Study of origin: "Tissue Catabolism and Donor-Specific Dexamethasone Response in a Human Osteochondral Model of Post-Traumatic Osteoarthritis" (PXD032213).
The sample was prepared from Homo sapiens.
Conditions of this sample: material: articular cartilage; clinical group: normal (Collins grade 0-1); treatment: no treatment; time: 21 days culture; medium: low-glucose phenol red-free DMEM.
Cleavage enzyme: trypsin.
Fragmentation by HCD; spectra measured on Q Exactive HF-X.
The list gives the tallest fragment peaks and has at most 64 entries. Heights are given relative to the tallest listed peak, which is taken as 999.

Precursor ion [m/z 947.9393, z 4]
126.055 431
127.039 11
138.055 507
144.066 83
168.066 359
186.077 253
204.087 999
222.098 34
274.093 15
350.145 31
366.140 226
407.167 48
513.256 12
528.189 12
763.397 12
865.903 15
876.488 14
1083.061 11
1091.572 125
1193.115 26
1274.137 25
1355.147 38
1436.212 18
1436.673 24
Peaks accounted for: no ion series assigned
Assignment: unassigned